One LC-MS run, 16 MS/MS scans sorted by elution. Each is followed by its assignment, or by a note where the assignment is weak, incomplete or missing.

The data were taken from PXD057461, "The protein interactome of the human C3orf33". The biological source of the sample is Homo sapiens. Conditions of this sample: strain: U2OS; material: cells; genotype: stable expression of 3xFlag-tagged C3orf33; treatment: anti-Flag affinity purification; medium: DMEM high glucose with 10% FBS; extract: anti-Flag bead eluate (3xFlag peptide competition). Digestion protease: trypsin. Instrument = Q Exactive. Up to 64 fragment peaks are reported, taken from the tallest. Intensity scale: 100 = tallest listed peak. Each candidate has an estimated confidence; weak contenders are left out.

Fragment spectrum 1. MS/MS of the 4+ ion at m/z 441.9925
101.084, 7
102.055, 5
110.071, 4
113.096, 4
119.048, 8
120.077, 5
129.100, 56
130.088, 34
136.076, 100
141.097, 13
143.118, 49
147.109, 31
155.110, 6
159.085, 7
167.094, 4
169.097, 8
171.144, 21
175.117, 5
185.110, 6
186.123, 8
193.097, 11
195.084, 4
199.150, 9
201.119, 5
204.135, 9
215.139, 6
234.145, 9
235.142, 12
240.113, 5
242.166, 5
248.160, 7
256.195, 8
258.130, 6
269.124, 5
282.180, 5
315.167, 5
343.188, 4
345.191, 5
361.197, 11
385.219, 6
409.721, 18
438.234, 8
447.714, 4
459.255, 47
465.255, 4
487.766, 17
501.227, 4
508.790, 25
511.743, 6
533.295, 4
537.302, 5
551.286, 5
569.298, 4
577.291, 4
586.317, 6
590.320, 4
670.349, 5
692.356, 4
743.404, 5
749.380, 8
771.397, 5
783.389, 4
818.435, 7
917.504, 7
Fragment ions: y2 248.160, y5 533.295, y7 818.435, y7²⁺ 409.721, y8 917.504, y8²⁺ 459.255, y9²⁺ 508.790, y10²⁺ 590.320, b5 586.317, b6 749.380, y1-H2O 129.100, y1-NH3 130.088, b2-NH3 282.180, b8-H2O²⁺ 465.255, a1 143.118, VER internal 385.219, imm(E) 102.055, imm(Y) 136.076
Peptide call: [Carbamidomethyl]-LKETGYVVERPSTTK
Certainty: medium

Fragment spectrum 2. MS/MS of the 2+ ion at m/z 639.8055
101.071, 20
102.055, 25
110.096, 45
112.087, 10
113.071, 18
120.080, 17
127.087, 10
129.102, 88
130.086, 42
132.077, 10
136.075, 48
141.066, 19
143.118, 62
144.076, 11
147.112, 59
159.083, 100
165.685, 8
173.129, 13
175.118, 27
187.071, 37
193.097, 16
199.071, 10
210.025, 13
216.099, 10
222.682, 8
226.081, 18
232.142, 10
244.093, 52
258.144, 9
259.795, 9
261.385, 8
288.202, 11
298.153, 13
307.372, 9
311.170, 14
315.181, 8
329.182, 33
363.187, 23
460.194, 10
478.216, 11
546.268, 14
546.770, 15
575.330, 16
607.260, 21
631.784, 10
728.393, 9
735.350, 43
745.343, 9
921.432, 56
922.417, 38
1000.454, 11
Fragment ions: y1 147.112, y3 363.187, y4 478.216, y5 607.260, y6 735.350, y7 921.432, y9²⁺ 546.268, b2 187.071, b3 244.093, y1-H2O 129.102, y1-NH3 130.086, y2-H2O 258.144, b3-H2O 226.081, a3 216.099, imm(E) 102.055, y9²⁺ isotope 546.770
Peptide call: GEGIWKEDSEK with an M+1 precursor
Certainty: high

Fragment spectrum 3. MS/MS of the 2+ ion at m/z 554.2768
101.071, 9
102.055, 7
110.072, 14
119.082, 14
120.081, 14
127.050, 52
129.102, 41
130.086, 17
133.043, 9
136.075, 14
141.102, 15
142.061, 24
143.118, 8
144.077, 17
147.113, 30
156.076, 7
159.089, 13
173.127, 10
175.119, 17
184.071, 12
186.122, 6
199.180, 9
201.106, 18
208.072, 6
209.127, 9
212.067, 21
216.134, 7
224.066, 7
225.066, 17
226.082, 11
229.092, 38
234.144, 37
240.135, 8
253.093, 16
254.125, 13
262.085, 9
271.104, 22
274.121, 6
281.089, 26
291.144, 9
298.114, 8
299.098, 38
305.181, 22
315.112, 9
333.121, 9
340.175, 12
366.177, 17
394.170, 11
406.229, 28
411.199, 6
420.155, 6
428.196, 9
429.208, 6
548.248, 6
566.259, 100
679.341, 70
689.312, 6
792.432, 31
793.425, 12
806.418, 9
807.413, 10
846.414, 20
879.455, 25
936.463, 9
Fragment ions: y1 147.113, y2 234.144, y3 305.181, y4 406.229, y5 566.259, y6 679.341, y6²⁺ 340.175, y7 792.432, y8 879.455, b2 229.092, b4 429.208, y1-H2O 129.102, y1-NH3 130.086, y2-H2O 216.134, y5-H2O 548.248, b2-NH3 212.067, b3-H2O 298.114, b3-NH3 299.098, b4-H2O 411.199, a1 144.077, C[Carbamidomethyl]T internal 262.085, IC[Carbamidomethyl] internal 274.121, C[Carbamidomethyl]TA-H2O internal 315.112, C[Carbamidomethyl]TA internal 333.121, C[Carbamidomethyl]TAS internal 420.155, imm(C(cam)) 133.043
Peptide call: [Carbamidomethyl]-NGSLIC[Carbamidomethyl]TASK
Certainty: medium

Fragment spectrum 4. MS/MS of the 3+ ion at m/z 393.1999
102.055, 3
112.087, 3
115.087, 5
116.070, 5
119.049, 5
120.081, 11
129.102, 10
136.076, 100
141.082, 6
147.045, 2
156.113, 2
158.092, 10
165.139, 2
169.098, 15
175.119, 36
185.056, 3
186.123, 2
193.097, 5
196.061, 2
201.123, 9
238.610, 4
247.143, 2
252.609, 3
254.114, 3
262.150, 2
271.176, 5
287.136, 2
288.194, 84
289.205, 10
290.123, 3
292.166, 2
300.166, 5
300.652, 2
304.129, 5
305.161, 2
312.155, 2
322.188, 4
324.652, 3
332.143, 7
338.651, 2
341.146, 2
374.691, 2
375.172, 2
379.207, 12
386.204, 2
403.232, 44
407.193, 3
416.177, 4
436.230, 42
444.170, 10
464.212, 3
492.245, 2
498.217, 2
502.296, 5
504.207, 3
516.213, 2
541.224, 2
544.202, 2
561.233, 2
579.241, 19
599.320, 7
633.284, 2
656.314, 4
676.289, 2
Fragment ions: y1 175.119, y3 403.232, y4 502.296, b3 464.212, b4 579.241, b4²⁺ 290.123, b5 676.289, b5²⁺ 338.651, y1-NH3 158.092, y2-NH3 271.176, y3-NH3 386.204, b4-H2O 561.233, a1 193.097, DPV internal 312.155, imm(R-NH3) 112.087, imm(Y) 136.076
Peptide call: [Carbamidomethyl]-YKDDPVDLR
Certainty: very low
Other candidates: YKD[Carbamidomethyl]DPVDLR (very low); YKDD[Carbamidomethyl]PVDLR (very low)
The fragments leave the site open.

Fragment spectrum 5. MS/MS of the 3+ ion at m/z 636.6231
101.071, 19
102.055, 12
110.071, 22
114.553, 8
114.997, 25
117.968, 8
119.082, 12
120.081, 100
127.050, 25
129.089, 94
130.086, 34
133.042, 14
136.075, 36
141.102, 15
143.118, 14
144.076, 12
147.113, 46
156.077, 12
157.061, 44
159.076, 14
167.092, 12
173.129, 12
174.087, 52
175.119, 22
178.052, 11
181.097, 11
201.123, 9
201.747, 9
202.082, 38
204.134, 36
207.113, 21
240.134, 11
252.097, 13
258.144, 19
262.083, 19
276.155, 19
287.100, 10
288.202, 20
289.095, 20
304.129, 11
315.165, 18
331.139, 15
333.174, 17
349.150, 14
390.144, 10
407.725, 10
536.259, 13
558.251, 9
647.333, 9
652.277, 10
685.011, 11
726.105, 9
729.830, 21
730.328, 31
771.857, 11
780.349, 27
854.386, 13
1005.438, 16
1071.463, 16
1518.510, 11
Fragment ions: y1 147.113, y2 276.155, y6 647.333, y9²⁺ 536.259, y12²⁺ 729.830, y13²⁺ 780.349, b2 202.082, b3 349.150, y1-NH3 130.086, y2-H2O 258.144, y6-H2O²⁺ 315.165, b3-H2O 331.139, a2 174.087, TC[Carbamidomethyl]Q internal 390.144, imm(Q) 101.071, imm(E) 102.055, imm(H) 110.071, imm(F) 120.081, imm(C(cam)) 133.042, y12²⁺ isotope 730.328
Peptide call: NSFTC[Carbamidomethyl]QVTH[Carbamidomethyl]EGNTVEK
Certainty: very low
Other candidates: NSFTC[Carbamidomethyl]QVTHE[Carbamidomethyl]GNTVEK (very low)
The fragments leave the site open.

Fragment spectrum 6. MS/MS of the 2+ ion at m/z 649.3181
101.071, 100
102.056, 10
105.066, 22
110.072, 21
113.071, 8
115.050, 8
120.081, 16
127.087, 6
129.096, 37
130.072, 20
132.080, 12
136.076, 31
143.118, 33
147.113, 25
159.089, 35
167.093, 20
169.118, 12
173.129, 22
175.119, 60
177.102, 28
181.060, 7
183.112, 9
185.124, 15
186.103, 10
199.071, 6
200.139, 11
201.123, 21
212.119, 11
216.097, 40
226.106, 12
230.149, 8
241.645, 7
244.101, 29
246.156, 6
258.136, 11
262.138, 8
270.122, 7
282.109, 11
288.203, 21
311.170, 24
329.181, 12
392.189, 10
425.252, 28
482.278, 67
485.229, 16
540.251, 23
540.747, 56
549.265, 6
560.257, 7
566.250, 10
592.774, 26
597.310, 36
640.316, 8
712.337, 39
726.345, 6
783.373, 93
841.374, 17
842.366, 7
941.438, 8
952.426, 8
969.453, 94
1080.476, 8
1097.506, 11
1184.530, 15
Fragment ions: y1 175.119, y2 288.203, y3 482.278, y4 597.310, y5 712.337, y6 783.373, y6²⁺ 392.189, y7 969.453, y7²⁺ 485.229, y8 1097.506, y8²⁺ 549.265, y9²⁺ 592.774, b2 201.123, b3 329.181, y7-NH3 952.426, y8-NH3 1080.476, y8-H2O²⁺ 540.251, y8-NH3²⁺ 540.747, b2-H2O 183.112, b3-H2O 311.170, a2 173.129, p-H2O²⁺ 640.316, SQ internal 216.097, imm(Q) 101.071, imm(H) 110.072, imm(W) 159.089
Peptide call: ISQWADDH[Carbamidomethyl]LR
Certainty: medium

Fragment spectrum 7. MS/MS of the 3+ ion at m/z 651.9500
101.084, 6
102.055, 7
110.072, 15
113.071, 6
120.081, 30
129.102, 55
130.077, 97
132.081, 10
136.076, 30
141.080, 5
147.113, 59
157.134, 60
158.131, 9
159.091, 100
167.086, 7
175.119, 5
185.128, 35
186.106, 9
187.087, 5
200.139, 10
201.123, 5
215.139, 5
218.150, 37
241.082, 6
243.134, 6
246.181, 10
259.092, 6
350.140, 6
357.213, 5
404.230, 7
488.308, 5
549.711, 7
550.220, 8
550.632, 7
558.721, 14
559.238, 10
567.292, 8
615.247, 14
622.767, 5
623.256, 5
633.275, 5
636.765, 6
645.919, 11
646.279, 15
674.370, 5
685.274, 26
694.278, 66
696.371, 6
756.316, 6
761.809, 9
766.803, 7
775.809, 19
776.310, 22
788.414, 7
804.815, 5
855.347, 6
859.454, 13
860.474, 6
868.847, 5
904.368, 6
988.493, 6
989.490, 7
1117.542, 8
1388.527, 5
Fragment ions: y1 147.113, y2 218.150, y3 404.230, y4 567.292, b5 615.247, b9²⁺ 558.721, b11²⁺ 636.765, b12²⁺ 694.278, b13²⁺ 775.809, b14²⁺ 868.847, b15²⁺ 904.368, y1-H2O 129.102, y2-H2O 200.139, y2-NH3 201.123, b9-H2O²⁺ 549.711, b12-H2O²⁺ 685.274, b13-H2O²⁺ 766.803, p-NH3³⁺ 646.279, imm(H) 110.072, imm(F) 120.081, imm(Y) 136.076, imm(W) 159.091, b13²⁺ isotope 776.310
Peptide call: [Carbamidomethyl]-GTFHDDRDDGVDYWAK
Certainty: very low
Other candidates: GTFH[Carbamidomethyl]DDRDDGVDYWAK (very low); GTFHD[Carbamidomethyl]DRDDGVDYWAK (very low)
The fragments leave the site open.

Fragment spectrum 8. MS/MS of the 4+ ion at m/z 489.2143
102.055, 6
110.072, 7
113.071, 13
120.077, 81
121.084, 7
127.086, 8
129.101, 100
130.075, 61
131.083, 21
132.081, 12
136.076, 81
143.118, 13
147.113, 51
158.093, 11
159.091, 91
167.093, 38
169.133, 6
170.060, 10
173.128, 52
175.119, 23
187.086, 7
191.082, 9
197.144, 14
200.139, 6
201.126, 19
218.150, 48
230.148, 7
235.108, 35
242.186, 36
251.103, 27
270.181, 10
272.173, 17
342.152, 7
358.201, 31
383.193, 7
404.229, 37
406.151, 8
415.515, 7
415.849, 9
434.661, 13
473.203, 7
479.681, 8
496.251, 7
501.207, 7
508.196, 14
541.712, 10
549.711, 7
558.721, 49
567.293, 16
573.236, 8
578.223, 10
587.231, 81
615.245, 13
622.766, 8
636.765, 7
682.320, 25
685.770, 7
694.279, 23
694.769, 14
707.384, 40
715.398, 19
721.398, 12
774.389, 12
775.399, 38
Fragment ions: y1 147.113, y2 218.150, y3 404.229, y4 567.293, y5 682.320, b8²⁺ 501.207, b9²⁺ 558.721, b10²⁺ 587.231, b11²⁺ 636.765, b12²⁺ 694.279, y1-H2O 129.101, y2-H2O 200.139, y2-NH3 201.126, b9-H2O²⁺ 549.711, b10-H2O²⁺ 578.223, b12-NH3²⁺ 685.770, imm(H) 110.072, imm(Y) 136.076, imm(W) 159.091
Peptide call: [Carbamidomethyl]-GTFHDDRDDGVDYWAK
Certainty: very low
Other candidates: GTFH[Carbamidomethyl]DDRDDGVDYWAK (very low)
The fragments leave the site open.

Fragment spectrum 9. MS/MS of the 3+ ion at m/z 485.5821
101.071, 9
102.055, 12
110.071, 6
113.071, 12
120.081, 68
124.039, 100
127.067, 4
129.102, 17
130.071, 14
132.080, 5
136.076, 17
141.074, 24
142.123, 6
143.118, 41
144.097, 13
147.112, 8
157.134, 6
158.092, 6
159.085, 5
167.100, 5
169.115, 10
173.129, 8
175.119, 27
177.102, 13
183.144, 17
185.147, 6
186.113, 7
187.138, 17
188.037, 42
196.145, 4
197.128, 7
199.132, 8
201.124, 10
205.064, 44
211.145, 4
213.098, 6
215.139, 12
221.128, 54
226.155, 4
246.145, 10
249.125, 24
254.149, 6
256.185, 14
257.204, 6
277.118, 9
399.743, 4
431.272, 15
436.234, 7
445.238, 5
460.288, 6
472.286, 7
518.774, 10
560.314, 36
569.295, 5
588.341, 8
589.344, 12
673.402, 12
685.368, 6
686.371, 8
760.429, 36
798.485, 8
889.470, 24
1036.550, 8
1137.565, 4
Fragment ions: y1 175.119, y3 431.272, y4 560.314, y5 673.402, y6 760.429, y7 889.470, y7²⁺ 445.238, y8 1036.550, y8²⁺ 518.774, y9²⁺ 569.295, b2 205.064, y1-NH3 158.092, y7-H2O²⁺ 436.234, b3-CH4SO 254.149, imm(E) 102.055, imm(F) 120.081
Peptide call: GM[Oxidation]ITFESIEK[Carbamidomethyl]AR
Certainty: medium

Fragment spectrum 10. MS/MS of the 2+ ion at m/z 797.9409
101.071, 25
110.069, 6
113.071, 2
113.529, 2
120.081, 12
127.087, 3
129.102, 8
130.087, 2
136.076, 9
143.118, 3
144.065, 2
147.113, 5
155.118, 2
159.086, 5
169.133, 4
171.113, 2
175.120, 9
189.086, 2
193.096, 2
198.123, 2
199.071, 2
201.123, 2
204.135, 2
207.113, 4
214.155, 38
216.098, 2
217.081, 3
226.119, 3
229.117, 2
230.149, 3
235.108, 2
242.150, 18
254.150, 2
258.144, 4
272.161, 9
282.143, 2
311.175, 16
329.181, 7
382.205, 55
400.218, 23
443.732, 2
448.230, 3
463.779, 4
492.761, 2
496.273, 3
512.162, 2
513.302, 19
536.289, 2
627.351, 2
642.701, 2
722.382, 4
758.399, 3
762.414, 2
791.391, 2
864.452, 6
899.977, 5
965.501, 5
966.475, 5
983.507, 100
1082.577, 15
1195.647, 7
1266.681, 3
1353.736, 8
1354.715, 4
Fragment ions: y1 175.120, y3 448.230, y7 758.399, y8²⁺ 443.732, y9 983.507, y10 1082.577, y13 1353.736, b2 242.150, b3 329.181, b4 400.218, b5 513.302, y9-NH3 966.475, b4-H2O 382.205, a1 101.071, a2 214.155, PQ-CO internal 198.123, IS internal 201.123, PQ internal 226.119, GPV internal 254.150, ISA internal 272.161
Peptide call: [Carbamidomethyl]-AISALVPQGGPVLC[Carbamidomethyl]R
Certainty: medium

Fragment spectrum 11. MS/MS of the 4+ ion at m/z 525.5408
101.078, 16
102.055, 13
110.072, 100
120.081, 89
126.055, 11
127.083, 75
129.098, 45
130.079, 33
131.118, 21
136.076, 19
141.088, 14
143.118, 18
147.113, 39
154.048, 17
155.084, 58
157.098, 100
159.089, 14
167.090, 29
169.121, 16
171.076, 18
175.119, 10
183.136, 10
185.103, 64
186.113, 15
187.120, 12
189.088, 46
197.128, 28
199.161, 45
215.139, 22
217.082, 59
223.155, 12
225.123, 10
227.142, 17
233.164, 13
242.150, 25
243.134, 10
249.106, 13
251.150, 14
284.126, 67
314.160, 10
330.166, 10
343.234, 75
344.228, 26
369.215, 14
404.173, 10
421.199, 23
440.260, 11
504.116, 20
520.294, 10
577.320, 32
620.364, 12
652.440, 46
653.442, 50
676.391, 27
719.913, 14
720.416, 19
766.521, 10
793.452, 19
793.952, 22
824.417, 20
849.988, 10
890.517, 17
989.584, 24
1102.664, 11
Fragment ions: y1 147.113, y3 440.260, y4 577.320, y5 676.391, y7 890.517, y8 989.584, y9 1102.664, y10²⁺ 620.364, y12²⁺ 719.913, y13²⁺ 793.452, y14²⁺ 849.988, a2 157.098, SEL internal 330.166, imm(E) 102.055, imm(H) 110.072, imm(F) 120.081, y12²⁺ isotope 720.416, y13²⁺ isotope 793.952
Peptide call: SPSELFAQHIVTIVHH[Carbamidomethyl]VK
Certainty: medium
Other candidates: SPSELFAQHIVTIVH[Carbamidomethyl]HVK (very low)
The fragments leave the site open.

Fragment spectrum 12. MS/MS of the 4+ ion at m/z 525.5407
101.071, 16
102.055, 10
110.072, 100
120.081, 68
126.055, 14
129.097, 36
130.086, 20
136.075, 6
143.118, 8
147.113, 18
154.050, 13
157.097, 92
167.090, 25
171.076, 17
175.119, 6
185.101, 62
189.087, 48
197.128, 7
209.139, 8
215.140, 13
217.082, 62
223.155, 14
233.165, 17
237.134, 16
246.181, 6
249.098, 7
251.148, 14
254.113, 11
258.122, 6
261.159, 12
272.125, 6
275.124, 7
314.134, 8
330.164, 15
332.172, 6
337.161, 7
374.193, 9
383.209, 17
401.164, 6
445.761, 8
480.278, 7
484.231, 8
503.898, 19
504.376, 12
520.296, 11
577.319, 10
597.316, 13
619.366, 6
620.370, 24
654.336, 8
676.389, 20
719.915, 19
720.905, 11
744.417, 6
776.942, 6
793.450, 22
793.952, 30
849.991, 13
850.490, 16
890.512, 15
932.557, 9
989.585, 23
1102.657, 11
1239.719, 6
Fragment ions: y1 147.113, y2 246.181, y4 577.319, y5 676.389, y7 890.512, y7²⁺ 445.761, y8 989.585, y9 1102.657, y10 1239.719, y10²⁺ 620.370, y12²⁺ 719.915, y12³⁺ 480.278, y13²⁺ 793.450, y14²⁺ 849.991, b3 272.125, b4 401.164, y1-NH3 130.086, b3-H2O 254.113, a2 157.097, SE-CO internal 189.087, TI-H2O internal 197.128, HV-CO internal 209.139, TI internal 215.140, SE internal 217.082, HI-CO internal 223.155, LF-CO internal 233.165, HV internal 237.134, HI internal 251.148, LF internal 261.159, PSE internal 314.134, SEL internal 330.164, AQH internal 337.161, FAQH internal 484.231, imm(Q) 101.071, imm(E) 102.055, imm(H) 110.072, imm(F) 120.081, y13²⁺ isotope 793.952, y14²⁺ isotope 850.490
Peptide call: SPSELFAQHIVTIVH[Carbamidomethyl]HVK
Certainty: very low
Other candidates: SPSELFAQHIVTIVHH[Carbamidomethyl]VK (very low)
The fragments leave the site open.

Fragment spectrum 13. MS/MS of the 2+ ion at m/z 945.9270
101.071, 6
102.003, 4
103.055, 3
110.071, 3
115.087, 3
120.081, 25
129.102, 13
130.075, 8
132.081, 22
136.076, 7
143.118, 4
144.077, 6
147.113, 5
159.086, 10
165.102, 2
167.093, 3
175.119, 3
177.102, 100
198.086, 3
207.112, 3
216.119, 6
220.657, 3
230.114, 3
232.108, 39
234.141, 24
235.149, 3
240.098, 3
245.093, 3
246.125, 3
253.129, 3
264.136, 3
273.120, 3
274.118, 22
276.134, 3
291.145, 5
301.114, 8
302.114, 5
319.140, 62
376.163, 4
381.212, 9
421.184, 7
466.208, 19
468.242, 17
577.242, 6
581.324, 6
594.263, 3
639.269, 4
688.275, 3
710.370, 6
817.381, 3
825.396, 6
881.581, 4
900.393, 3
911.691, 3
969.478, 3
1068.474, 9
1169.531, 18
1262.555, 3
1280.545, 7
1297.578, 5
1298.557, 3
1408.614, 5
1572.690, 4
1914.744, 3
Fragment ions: y1 147.113, y2 234.141, y3 381.212, y4 468.242, y5 581.324, y6 710.370, y7 825.396, y9 1068.474, y10 1169.531, y11 1297.578, y13 1572.690, b2 319.140, b3 466.208, b4 594.263, y1-H2O 129.102, y11-NH3 1280.545, y12-NH3 1408.614, b2-NH3 302.114, b4-NH3 577.242, a1 177.102, a2 291.145, QT internal 230.114, FQ internal 276.134, imm(Q) 101.071, imm(F) 120.081
Peptide call: [Carbamidomethyl]-FNFQQTNEDELSFSK
Certainty: low

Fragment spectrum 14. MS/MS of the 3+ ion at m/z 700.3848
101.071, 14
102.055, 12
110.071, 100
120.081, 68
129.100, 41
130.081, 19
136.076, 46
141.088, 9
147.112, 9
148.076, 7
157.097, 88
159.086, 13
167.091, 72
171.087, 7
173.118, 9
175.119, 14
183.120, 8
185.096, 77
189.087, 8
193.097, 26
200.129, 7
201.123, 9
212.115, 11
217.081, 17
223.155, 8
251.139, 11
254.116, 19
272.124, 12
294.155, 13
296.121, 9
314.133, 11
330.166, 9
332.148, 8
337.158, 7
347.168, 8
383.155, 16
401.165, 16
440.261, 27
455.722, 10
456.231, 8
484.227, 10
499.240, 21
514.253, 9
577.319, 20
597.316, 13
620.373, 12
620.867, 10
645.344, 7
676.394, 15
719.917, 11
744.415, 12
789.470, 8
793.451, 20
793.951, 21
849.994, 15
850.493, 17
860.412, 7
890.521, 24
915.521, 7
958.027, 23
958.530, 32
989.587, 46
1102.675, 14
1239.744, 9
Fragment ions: y1 147.112, y3 440.261, y4 577.319, y5 676.394, y6 789.470, y7 890.521, y8 989.587, y9 1102.675, y10 1239.744, y10²⁺ 620.373, y12²⁺ 719.917, y13²⁺ 793.451, y14²⁺ 849.994, y16²⁺ 958.027, b3 272.124, b4 401.165, b5 514.253, b8 860.412, b9²⁺ 499.240, b3-H2O 254.116, b4-H2O 383.155, a2 157.097, SE-CO internal 189.087, VT internal 201.123, SE internal 217.081, H[Carbamidomethyl]V internal 294.155, PSE-H2O internal 296.121, PSE internal 314.133, SEL internal 330.166, HH[Carbamidomethyl] internal 332.148, FAQ internal 347.168, FAQH internal 484.227, imm(Q) 101.071, imm(E) 102.055, imm(H) 110.071, imm(F) 120.081, y13²⁺ isotope 793.951, y14²⁺ isotope 850.493, y16²⁺ isotope 958.530
Peptide call: SPSELFAQHIVTIVHH[Carbamidomethyl]VK
Certainty: medium

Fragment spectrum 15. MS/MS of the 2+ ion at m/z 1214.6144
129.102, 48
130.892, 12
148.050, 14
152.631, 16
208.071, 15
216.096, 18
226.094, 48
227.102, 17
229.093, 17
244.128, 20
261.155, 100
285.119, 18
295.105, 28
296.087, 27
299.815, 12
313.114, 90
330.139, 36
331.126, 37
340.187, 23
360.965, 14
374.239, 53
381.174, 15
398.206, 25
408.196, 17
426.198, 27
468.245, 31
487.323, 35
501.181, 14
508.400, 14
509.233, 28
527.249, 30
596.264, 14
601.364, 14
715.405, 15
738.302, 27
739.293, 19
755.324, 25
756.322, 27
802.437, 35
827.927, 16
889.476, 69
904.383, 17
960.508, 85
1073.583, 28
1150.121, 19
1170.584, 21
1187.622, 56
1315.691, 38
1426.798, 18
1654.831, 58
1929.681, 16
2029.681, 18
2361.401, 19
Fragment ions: y2 261.155, y3 374.239, y4 487.323, y5 601.364, y6 715.405, y7 802.437, y8 889.476, y9 960.508, y10 1073.583, y11 1187.622, y12 1315.691, y15²⁺ 827.927, b3 331.126, y1-H2O 129.102, y2-NH3 244.128, b3-H2O 313.114, b4-H2O 426.198, b5-H2O 527.249, b7-H2O 755.324, b7-NH3 756.322, a2 216.096, PE internal 227.102, NN internal 229.093, TNN internal 330.139, PEL internal 340.187, PELQ internal 468.245
Peptide call: ENSLTNNPELQNIASSNNLLNK with an M+1 precursor
Certainty: high

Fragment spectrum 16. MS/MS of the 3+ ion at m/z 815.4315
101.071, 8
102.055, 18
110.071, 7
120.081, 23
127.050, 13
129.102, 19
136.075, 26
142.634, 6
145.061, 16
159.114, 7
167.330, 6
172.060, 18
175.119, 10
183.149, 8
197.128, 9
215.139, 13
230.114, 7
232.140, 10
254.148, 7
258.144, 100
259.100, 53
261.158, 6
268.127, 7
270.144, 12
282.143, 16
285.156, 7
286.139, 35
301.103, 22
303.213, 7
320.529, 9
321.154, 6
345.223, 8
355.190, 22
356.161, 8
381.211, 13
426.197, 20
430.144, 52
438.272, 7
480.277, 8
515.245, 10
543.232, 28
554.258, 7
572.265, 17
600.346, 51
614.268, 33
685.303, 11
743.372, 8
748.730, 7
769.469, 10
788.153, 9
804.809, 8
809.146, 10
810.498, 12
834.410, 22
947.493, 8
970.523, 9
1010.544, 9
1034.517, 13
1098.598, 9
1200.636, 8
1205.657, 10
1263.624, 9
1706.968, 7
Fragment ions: y1 175.119, y2 232.140, y3 345.223, y6 600.346, y8 834.410, y9 947.493, y10 1034.517, y12 1263.624, b2 286.139, b5 515.245, b6 572.265, y10-CH4SO 970.523, b2-H2O 268.127, b4-H2O 426.197, b6-H2O 554.258, a1 145.061, a2 258.144, SAA internal 230.114, imm(Q) 101.071
Peptide call: [Carbamidomethyl]-DLSAAGIGLLAAATQSLSM[Oxidation]PASLGR
Certainty: very low